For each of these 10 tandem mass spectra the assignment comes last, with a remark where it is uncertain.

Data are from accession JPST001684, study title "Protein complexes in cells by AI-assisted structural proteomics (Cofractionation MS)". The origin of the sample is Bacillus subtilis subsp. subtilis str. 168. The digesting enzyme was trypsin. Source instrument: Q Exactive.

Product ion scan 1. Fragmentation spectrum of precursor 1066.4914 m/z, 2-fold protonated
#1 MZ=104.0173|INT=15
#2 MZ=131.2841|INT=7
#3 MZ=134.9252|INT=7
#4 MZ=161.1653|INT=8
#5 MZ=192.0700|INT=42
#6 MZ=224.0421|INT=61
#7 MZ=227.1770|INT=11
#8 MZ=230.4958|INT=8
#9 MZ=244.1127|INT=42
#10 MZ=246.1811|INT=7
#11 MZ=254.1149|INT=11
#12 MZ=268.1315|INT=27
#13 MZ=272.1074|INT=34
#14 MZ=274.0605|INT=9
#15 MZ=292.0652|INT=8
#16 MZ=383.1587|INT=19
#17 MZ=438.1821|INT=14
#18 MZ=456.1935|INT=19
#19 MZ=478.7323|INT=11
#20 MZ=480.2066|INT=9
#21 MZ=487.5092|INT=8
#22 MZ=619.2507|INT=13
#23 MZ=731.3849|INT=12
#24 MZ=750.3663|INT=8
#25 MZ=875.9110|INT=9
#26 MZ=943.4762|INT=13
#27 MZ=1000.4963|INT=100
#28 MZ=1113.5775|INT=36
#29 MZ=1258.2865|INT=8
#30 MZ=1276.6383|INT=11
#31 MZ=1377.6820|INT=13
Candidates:
1. VD[-18.0106]GEPC[+71.0371]TTYIGPDGAGHYVK (0.30)
2. VDGE[-18.0106]PC[+71.0371]TTYIGPDGAGHYVK (0.05)
3. anything else (0.65)
Peak labels for the first candidate: 246.1811: y2 | 731.3849: y7 | 943.4762: y9 | 1000.4963: y10 | 1113.5775: y11 | 1276.6383: y12 | 1377.6820: y13 | 254.1149: b3 | 383.1587: b4 | 480.2066: b5

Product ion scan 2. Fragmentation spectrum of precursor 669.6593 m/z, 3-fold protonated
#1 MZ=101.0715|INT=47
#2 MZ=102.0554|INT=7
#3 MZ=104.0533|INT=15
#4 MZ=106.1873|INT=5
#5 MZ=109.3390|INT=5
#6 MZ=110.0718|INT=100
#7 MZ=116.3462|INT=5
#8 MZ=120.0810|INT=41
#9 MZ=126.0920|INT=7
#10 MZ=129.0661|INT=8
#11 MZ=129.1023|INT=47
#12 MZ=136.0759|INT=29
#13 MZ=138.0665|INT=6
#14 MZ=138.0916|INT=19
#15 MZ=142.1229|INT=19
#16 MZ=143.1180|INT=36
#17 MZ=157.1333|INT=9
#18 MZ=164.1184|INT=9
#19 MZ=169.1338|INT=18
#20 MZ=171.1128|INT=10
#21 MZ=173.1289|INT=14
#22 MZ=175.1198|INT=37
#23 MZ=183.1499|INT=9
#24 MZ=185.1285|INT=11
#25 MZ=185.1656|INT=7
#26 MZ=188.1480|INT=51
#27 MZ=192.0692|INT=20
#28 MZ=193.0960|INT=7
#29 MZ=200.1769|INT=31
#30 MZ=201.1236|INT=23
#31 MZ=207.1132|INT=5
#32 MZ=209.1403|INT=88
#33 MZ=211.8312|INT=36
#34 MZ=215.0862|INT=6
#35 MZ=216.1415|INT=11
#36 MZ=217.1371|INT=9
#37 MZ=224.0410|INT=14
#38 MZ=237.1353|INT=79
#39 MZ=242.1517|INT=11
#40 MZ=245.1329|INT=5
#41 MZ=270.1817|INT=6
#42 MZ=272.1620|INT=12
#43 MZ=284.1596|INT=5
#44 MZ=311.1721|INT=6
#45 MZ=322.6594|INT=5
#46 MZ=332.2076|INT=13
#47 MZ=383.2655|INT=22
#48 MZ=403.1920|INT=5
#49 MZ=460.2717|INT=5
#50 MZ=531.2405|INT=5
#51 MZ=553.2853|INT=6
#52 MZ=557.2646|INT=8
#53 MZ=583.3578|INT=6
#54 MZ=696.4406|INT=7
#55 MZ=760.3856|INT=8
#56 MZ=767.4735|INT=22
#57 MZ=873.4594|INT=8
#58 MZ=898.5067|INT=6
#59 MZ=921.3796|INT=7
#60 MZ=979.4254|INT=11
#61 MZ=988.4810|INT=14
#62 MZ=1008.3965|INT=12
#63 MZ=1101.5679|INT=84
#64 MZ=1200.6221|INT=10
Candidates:
1. VRDVILAMTSSTDSQMN(-nh3)R (0.35)
2. VRDVILAMTSSTDSQ(-nh3)MNR (0.05)
3. anything else (0.60)
Peak labels for the first candidate: 175.1198: y1 | 531.2405: y4 | 921.3796: y8 | 1008.3965: y9 | 583.3578: b5 | 696.4406: b6 | 767.4735: b7 | 898.5067: b8 | 120.0810: b2-NH3 2+ | 101.0715: imm. Q | 104.0533: imm. M

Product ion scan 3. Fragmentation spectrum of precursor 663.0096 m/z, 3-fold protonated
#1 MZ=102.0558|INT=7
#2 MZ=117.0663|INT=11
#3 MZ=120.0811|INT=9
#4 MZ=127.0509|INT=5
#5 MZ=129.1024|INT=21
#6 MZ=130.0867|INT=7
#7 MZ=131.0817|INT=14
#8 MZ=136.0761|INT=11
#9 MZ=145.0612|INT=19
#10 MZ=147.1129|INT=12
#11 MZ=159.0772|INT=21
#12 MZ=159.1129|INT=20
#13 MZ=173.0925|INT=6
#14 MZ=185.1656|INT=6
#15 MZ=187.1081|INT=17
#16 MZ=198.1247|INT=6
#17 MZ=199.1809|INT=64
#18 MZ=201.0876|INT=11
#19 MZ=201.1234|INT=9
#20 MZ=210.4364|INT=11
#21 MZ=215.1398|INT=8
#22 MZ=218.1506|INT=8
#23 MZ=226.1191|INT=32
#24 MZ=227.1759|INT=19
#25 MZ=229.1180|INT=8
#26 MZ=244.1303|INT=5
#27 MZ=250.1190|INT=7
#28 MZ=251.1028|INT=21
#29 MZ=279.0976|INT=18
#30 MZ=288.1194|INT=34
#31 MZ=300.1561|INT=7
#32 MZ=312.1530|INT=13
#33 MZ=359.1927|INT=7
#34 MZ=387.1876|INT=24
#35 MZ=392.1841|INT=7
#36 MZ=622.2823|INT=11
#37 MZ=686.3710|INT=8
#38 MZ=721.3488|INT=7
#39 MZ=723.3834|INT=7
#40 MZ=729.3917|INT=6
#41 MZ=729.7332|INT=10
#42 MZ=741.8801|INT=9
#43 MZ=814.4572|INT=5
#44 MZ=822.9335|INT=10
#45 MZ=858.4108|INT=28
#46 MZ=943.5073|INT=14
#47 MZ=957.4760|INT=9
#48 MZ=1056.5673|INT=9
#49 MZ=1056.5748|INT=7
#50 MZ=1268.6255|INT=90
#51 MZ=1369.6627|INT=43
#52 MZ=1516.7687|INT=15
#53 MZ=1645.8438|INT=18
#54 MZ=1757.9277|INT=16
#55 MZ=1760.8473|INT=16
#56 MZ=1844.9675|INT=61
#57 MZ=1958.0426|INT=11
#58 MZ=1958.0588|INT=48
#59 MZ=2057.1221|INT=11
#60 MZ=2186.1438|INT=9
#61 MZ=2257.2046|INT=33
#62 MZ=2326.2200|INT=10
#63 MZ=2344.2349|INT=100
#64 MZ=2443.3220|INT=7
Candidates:
1. LLN(deam)YITPDVVHVMMQGR (0.90)
2. LLNYITPDVVHVMMQGR at M+1 (0.05)
Modified residues: deamidation on N3; Taxon: Bacillus subtilis
Peak labels for the first candidate: 622.2823: y5 | 721.3488: y6 | 858.4108: y7 | 957.4760: y8 | 1268.6255: y11 | 1369.6627: y12 | 741.8801: y13 2+ | 1760.8473: y15 | 227.1759: b2 | 199.1809: a2 | 312.1530: internal-PDV | 392.1841: internal-LN(deam)Y | 136.0761: imm. Y

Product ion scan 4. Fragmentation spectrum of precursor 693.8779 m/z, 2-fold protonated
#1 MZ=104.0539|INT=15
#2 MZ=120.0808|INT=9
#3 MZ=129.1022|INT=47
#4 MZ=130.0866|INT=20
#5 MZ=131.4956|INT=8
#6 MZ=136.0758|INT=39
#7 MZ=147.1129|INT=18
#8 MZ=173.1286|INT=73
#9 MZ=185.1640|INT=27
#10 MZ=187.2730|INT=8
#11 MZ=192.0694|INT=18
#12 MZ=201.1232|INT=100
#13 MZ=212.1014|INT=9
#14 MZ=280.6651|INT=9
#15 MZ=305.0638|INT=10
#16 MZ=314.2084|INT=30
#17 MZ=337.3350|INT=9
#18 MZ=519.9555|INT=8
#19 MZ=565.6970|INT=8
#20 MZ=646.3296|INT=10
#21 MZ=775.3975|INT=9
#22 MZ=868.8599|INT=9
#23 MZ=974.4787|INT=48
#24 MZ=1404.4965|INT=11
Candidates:
1. SILVAQEAAE(me)DVK (0.45)
2. SILVAQEAAED(me)VK (0.30)
3. SILVAQE(me)AAEDVK (0.10)
4. anything else (0.15)
Taxon: Bacillus subtilis
Peak labels for the first candidate: 147.1129: y1 | 974.4787: y9 | 201.1232: b2 | 314.2084: b3 | 129.1022: y1-H2O | 130.0866: y1-NH3 | 173.1286: a2

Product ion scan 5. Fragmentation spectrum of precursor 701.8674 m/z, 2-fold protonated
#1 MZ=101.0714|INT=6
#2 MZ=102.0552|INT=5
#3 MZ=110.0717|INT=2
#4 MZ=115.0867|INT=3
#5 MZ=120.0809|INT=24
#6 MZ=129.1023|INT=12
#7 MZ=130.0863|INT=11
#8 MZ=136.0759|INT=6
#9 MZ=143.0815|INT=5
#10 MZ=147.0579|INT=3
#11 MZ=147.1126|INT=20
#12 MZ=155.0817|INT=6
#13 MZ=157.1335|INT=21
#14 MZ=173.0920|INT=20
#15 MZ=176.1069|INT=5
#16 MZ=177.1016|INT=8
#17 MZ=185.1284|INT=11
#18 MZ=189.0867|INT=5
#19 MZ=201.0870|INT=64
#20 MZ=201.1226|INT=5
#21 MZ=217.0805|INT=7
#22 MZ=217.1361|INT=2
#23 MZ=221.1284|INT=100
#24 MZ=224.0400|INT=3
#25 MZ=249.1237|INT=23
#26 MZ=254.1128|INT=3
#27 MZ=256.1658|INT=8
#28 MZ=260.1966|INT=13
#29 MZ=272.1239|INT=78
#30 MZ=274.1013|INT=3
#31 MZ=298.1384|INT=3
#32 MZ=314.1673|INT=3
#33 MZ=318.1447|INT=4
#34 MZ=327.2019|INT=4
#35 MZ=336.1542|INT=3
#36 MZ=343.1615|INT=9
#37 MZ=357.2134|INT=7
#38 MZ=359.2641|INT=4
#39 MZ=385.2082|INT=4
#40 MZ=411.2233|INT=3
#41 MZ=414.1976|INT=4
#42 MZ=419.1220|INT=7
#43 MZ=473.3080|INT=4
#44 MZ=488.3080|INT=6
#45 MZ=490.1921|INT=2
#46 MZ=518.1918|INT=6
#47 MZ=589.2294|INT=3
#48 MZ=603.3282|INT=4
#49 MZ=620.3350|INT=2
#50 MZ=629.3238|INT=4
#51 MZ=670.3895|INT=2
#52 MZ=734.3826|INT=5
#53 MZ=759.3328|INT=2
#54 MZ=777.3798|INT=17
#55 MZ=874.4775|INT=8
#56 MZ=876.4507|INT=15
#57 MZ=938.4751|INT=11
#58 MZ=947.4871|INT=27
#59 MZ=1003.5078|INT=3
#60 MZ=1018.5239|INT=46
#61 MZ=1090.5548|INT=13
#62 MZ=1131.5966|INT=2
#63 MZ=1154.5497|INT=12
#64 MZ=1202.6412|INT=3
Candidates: unknown

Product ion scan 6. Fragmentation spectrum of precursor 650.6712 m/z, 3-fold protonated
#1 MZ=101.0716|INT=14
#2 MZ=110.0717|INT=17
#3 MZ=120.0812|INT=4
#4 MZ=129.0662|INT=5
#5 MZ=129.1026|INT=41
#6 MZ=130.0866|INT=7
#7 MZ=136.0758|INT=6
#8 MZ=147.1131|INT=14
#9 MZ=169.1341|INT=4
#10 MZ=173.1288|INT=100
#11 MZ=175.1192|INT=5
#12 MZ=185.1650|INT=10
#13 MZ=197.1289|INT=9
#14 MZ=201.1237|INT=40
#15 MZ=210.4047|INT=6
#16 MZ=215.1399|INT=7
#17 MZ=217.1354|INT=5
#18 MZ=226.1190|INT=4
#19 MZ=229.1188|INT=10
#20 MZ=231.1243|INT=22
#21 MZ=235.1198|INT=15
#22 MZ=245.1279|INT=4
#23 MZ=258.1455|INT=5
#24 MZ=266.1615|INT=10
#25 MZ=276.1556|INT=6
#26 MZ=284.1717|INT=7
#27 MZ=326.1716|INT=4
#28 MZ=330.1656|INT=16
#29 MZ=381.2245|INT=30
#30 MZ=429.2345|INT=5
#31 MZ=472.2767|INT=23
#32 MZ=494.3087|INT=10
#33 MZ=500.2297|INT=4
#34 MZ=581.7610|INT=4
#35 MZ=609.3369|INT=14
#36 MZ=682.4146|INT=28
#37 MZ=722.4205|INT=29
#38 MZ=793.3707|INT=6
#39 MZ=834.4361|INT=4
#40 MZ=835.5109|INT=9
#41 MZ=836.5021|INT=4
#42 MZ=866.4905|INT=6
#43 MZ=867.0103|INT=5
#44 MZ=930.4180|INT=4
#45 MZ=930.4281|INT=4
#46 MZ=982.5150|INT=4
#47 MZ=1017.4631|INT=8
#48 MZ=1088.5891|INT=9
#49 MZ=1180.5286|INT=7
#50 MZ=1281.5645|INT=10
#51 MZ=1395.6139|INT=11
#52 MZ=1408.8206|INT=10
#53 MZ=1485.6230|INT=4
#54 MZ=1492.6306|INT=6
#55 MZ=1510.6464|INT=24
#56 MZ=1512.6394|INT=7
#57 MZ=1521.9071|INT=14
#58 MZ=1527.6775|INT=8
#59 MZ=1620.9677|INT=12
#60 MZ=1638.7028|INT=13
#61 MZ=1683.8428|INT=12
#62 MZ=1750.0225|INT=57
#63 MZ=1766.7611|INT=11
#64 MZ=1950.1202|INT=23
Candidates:
1. KHPFVDMIFGTHNIHR at M+1 (0.25)
2. IPDVSGMEYEKAAGLLEK (0.10)
3. anything else (0.65)
Peak labels for the first candidate: 175.1192: y1 | 834.4361: y7 | 1683.8428: y14 | 266.1615: b2 | 330.1656: y5-NH3 2+ | 110.0717: imm. H | 120.0812: imm. F

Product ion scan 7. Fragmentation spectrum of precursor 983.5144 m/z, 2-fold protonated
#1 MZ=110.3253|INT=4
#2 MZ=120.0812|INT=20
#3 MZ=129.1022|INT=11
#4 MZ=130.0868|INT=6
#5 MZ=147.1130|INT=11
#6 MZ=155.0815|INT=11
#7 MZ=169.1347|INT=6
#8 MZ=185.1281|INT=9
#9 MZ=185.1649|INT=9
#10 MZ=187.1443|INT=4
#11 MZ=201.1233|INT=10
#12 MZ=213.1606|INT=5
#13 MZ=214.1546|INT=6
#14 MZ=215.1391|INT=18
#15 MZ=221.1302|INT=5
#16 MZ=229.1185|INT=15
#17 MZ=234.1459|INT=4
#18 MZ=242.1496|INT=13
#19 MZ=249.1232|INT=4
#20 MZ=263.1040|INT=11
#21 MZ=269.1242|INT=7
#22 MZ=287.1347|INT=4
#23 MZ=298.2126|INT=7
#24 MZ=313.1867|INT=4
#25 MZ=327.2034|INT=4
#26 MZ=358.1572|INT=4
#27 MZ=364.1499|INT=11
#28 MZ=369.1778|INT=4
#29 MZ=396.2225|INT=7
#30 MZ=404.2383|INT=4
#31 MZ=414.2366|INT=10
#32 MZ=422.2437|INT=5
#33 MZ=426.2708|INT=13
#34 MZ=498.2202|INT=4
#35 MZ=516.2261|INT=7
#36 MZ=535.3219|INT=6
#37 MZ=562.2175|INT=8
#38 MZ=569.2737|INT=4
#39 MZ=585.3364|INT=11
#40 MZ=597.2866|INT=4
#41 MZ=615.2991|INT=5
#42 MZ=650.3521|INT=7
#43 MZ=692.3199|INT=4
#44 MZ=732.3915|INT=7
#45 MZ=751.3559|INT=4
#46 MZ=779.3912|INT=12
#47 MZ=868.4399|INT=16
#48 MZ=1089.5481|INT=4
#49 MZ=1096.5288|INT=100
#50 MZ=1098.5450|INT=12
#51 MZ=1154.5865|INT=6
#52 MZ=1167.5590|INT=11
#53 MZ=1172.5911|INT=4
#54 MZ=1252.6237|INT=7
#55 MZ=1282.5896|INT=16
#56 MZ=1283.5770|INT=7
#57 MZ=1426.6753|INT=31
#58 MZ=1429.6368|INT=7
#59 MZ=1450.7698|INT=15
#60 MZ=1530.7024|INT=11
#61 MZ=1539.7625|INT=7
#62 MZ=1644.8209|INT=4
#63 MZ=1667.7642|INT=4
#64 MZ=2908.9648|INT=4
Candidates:
1. IAIQIC[+71.0371]YDIEFPELAR at M+1 (0.90)
Taxon: Bacillus subtilis
Peak labels: 585.3364: y5 | 1089.5481: y9 | 1252.6237: y10 | 1426.6753: y11 | 1539.7625: y12 | 185.1281: b2 | 298.2126: b3 | 426.2708: b4 | 120.0812: imm. F

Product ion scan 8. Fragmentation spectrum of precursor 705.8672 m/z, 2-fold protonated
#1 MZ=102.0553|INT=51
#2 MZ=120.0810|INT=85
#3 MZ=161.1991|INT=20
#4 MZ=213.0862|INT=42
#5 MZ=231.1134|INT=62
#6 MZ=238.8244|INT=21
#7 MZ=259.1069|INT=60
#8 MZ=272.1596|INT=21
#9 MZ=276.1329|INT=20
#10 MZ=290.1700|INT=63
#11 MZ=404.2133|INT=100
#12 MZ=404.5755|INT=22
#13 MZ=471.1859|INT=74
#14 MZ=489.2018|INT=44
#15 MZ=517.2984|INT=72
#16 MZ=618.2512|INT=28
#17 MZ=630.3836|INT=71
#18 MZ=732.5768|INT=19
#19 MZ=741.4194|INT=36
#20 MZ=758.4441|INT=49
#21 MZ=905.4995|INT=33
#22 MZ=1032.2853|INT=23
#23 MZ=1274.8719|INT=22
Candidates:
1. QFETFQILNE(me)K (0.90)
Modified residues: methylation on E10; Taxon: Bacillus subtilis
Peak labels: 290.1700: y2 | 404.2133: y3 | 517.2984: y4 | 630.3836: y5 | 758.4441: y6 | 905.4995: y7 | 276.1329: b2 | 272.1596: y2-H2O | 741.4194: y6-NH3 | 259.1069: b2-NH3 | 489.2018: b4-NH3 | 102.0553: imm. E | 120.0810: imm. F

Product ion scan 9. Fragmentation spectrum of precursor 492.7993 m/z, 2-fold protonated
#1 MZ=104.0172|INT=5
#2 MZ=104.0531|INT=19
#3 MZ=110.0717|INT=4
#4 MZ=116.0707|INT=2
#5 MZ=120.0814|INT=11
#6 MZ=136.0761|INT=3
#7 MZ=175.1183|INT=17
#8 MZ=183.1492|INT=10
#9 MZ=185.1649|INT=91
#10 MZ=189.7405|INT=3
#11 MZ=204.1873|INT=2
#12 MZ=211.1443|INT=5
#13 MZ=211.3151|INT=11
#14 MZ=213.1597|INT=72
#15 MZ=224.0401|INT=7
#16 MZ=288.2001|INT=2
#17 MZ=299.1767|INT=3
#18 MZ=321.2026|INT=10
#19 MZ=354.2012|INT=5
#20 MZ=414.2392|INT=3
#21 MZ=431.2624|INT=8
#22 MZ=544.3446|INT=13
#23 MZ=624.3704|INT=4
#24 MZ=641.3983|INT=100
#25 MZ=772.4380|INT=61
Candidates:
1. IVMPIE(me)LR (0.90)
Modified residues: methylation on E6; Taxon: Bacillus subtilis
Peak labels: 175.1183: y1 | 288.2001: y2 | 431.2624: y3 | 544.3446: y4 | 641.3983: y5 | 321.2026: y5 2+ | 772.4380: y6 | 213.1597: b2 | 414.2392: y3-NH3 | 624.3704: y5-NH3 | 185.1649: a2 | 183.1492: internal-PI-CO | 211.1443: internal-PI | 354.2012: internal-PIE(me) | 104.0531: imm. M

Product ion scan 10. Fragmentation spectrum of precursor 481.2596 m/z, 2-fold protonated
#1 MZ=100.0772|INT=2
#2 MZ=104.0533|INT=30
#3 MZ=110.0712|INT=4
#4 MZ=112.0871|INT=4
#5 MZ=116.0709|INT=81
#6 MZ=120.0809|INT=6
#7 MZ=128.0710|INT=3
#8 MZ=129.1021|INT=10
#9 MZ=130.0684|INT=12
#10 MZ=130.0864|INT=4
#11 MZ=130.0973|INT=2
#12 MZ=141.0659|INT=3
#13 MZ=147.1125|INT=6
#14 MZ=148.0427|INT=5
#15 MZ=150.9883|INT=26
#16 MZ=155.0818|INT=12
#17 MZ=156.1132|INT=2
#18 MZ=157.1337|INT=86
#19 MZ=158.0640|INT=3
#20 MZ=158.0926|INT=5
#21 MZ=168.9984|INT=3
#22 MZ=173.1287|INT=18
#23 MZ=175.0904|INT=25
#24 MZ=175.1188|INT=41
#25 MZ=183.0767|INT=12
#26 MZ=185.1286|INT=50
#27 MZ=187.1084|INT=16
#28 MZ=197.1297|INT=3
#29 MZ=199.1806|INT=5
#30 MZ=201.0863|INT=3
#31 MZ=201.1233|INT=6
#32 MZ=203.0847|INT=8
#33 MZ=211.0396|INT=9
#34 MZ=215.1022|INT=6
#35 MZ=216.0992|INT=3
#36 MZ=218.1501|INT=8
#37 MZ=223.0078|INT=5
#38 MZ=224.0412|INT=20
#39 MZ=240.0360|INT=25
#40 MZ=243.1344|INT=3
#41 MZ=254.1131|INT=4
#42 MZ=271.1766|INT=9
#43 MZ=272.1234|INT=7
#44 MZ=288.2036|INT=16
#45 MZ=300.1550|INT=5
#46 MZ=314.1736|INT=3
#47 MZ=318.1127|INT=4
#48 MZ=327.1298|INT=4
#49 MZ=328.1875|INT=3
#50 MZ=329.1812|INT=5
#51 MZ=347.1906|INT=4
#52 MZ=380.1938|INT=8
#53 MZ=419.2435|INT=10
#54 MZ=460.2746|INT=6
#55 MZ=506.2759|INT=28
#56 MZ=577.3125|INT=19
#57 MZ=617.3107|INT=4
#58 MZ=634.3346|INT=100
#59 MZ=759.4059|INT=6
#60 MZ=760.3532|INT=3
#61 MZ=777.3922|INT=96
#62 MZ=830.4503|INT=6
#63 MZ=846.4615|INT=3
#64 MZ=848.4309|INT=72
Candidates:
1. IAE(me)GASMLR (0.90)
Modified residues: methylation on E3; Taxon: Bacillus subtilis
Peak labels: 175.1188: y1 | 288.2036: y2 | 419.2435: y3 | 506.2759: y4 | 577.3125: y5 | 634.3346: y6 | 777.3922: y7 | 848.4309: y8 | 185.1286: b2 | 328.1875: b3 | 158.0926: y1-NH3 | 271.1766: y2-NH3 | 617.3107: y6-NH3 | 380.1938: y7-H2O 2+ | 157.1337: a2 | 183.0767: internal-E(me)G-H2O | 187.1084: internal-AE(me)-CO | 201.0863: internal-E(me)G | 215.1022: internal-AE(me) | 216.0992: internal-GAS | 254.1131: internal-AE(me)G-H2O | 272.1234: internal-AE(me)G | 104.0533: imm. M | 112.0871: imm. R-NH3